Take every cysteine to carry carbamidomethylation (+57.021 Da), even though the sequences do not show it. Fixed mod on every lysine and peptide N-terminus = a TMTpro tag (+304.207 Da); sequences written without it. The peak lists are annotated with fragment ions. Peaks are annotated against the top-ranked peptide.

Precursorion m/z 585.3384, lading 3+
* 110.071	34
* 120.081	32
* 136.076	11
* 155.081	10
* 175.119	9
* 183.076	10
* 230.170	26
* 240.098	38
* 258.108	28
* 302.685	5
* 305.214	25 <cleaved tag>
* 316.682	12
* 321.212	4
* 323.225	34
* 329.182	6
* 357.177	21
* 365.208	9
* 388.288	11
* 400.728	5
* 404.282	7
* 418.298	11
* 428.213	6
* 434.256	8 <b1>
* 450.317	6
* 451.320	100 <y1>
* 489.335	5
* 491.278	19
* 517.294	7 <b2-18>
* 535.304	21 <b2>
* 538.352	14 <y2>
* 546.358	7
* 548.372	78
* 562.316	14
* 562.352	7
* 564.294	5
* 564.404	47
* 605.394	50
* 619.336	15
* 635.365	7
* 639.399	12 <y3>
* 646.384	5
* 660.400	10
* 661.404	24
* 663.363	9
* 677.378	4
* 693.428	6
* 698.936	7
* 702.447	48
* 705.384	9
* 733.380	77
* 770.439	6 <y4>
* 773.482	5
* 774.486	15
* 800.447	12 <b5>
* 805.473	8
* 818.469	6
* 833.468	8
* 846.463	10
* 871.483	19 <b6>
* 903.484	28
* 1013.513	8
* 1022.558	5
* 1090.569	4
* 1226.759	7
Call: ETPPAALMTSK - 99%
Theoretical neutral mass: 1752.9941 Da
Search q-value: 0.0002
From protein: Protein PRRC2A (Prrc2a, Q7TSC1)
Protein positions: 1335-1345
Taxon: Mus musculus

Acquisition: Organism: Mus musculus. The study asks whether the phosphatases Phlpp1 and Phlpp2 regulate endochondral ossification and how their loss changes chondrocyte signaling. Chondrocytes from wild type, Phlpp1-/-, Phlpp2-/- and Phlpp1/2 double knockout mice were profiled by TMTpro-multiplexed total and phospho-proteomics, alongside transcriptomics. Experimental condition: material: chondrocytes; extract: total protein (unenriched); fraction: 07. Protease for the digest: trypsin. Acquisition instrument: Orbitrap Fusion Lumos.